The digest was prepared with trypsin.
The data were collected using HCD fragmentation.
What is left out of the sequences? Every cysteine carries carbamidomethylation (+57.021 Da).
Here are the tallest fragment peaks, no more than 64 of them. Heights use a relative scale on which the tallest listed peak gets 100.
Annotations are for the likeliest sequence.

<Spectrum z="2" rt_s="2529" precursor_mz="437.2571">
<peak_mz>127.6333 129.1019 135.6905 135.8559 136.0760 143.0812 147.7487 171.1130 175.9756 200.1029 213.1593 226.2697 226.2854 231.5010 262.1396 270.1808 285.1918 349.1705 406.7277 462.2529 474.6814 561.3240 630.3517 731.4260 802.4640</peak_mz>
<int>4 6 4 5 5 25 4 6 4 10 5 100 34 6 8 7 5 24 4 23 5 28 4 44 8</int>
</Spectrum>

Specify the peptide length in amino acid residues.
Number of residues: 9.

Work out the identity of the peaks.
262.1396 = y2, 349.1705 = y3, 462.2529 = y4, 561.3240 = y5, 731.4260 = y7, 802.4640 = y8, 143.0812 = b2, 200.1029 = b3, 129.1019 = y1-18, 171.1130 = GL internal, 213.1593 = LV internal, 270.1808 = GLV internal

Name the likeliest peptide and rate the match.
  AAGLVLSDK (high, 99%)

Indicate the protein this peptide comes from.
isoleucine--tRNA ligase (CHLRE_16g651750v5, A8J9F3, Chlamydomonas reinhardtii), residues 1021 to 1029.

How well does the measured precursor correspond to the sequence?
The expected m/z is 437.2556, making the error +3.3 ppm.